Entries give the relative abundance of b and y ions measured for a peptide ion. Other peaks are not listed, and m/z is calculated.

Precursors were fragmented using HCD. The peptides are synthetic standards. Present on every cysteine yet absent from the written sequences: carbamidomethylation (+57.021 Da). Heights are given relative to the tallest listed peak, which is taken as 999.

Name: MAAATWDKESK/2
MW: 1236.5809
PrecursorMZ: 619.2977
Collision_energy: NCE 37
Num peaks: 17
147.113 190 y1+
203.085 999 b2+
234.145 280 y2+
274.122 764 b3+
363.187 128 y3+
396.698 53 y6++
447.222 109 y7++
482.740 92 y8++
491.282 383 y4+
518.259 68 y9++
553.777 53 y10++
606.309 378 y5+
792.389 368 y6+
893.436 424 y7+
964.473 274 y8+
1035.510 247 y9+
1106.548 152 y10+

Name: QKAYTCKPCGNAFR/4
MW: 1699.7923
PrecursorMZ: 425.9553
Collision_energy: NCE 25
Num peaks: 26
175.119 313 y1+
197.116 108 y3++
296.658 30 b5++
322.187 711 y2+
328.198 53 b3+
393.224 977 y3+
398.851 40 b10+++
404.187 69 y10+++
411.190 439 y7++
440.721 29 b7++
475.237 543 y8++
489.247 39 b8++
507.267 305 y4+
524.919 228 y13+++
555.253 999 y9++
564.289 276 y5+
592.309 54 b5+
597.773 220 b10++
605.776 866 y10++
654.795 33 b11++
687.308 390 y11++
722.827 447 y12++
724.320 112 y6+
752.340 29 b6+
821.372 895 y7+
949.467 36 y8+

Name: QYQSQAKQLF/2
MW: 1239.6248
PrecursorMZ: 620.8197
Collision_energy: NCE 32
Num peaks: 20
166.086 999 y1+
279.170 385 y2+
292.129 506 b2+
407.229 109 y3+
411.229 31 y7++
417.709 113 b7++
420.188 245 b3+
481.738 51 b8++
507.220 94 b4+
535.324 335 y4+
538.280 40 b9++
606.361 292 y5+
706.315 156 b6+
734.420 73 y6+
821.452 325 y7+
834.410 247 b7+
949.510 109 y8+
962.469 175 b8+
1075.553 38 b9+
1112.573 33 y9+

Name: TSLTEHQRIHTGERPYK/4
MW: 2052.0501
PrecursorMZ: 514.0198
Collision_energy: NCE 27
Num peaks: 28
147.113 19 y1+
189.087 163 b2+
282.169 3 y4++
302.171 9 b3+
403.219 6 b4+
407.229 7 y3+
419.567 5 y10+++
425.725 18 y7++
462.253 14 y11+++
477.244 5 b8++
494.254 33 y8++
507.939 67 y12+++
549.617 3 b14+++
550.796 4 y9++
550.953 76 y13+++
563.330 4 y4+
584.636 480 y14+++
602.315 12 b10++
622.331 999 y15+++
628.847 8 y10++
636.322 25 b16+++
651.341 599 y16+++
692.876 33 y11++
749.394 16 y6+
761.405 31 y12++
825.927 17 y13++
850.442 19 y7+
876.450 20 y14++

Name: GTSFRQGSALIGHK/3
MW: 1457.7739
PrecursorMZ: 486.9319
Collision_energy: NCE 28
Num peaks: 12
147.113 153 y1+
159.076 224 b2+
284.172 41 y2+
319.703 55 y6++
341.193 156 y3+
454.277 160 y4+
533.809 58 y10++
567.361 126 y5+
607.344 188 y11++
638.398 70 y6+
650.860 999 y12++
892.427 82 b9+

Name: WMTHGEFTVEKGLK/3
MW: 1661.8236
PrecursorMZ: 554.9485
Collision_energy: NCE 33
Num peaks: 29
147.113 766 y1+
223.160 68 y4++
260.197 81 y2+
287.682 54 y5++
317.218 630 y3+
318.127 170 b2+
337.216 180 y6++
371.652 25 b6++
387.740 121 y7++
445.187 34 b7++
445.313 473 y4+
461.274 131 y8++
554.306 118 y10++
556.234 120 b4+
574.356 999 y5+
613.255 49 b5+
622.835 646 y11++
673.359 323 y12++
673.424 539 y6+
702.324 32 b12++
738.879 501 y13++
742.298 145 b6+
758.866 86 b13++
774.472 413 y7+
889.366 118 b7+
921.540 177 y8+
990.414 55 b8+
1050.583 73 y9+
1107.604 391 y10+

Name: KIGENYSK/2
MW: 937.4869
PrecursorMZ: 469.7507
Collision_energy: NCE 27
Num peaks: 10
147.113 252 y1+
234.145 95 y2+
242.186 42 b2+
353.182 39 b6++
397.208 86 y3+
511.251 51 y4+
697.315 999 y6+
705.357 136 b6+
792.389 125 b7+
810.399 716 y7+